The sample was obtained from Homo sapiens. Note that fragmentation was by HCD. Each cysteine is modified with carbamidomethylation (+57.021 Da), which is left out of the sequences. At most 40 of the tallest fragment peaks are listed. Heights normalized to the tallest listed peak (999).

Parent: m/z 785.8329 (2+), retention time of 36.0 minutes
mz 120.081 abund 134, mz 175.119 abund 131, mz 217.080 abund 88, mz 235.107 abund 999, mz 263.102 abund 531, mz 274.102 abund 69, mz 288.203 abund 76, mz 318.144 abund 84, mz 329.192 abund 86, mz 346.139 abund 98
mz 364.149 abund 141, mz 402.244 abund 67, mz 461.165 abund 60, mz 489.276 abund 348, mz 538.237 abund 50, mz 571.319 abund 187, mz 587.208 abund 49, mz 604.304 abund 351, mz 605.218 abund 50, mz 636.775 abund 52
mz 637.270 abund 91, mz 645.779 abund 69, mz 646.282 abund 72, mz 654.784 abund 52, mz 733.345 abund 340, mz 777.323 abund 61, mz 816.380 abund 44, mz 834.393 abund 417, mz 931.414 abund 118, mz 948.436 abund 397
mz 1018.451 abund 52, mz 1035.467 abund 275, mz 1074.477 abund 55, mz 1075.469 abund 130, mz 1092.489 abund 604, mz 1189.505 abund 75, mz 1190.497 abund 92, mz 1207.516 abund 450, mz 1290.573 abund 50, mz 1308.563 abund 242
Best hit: DFTDGSNTEDSNLR, probability 99%
PTMs: none | Precursor mass error: -1.9 ppm | Share of listed intensity explained: 91% | Protein's organism: Homo sapiens | Order not shown by the fragments: D1-F2
Interpreted peaks: {"120.08": "Imm-F", "175.12": "y1+", "217.08": "internal TD", "235.11": "a2+", "263.10": "b2+", "274.10": "internal TDG", "288.20": "y2+", "346.14": "b3-H2O+", "364.15": "b3+", "402.24": "y3+", "461.17": "b4-H2O+", "489.28": "y4+", "538.24": "y10-NH3++", "604.30": "y5+", "605.22": "b6-H2O+", "645.78": "y12-H2O++", "646.28": "y12-H2O++ 13C", "654.78": "y12++", "733.35": "y6+", "777.32": "parent-NH3++", "816.38": "y7-H2O+", "834.39": "y7+", "931.41": "y8-NH3+", "948.44": "y8+", "1035.47": "y9+", "1074.48": "y10-H2O+", "1075.47": "y10-NH3+", "1092.49": "y10+", "1189.51": "y11-H2O+", "1190.50": "y11-NH3+", "1207.52": "y11+", "1308.56": "y12+"}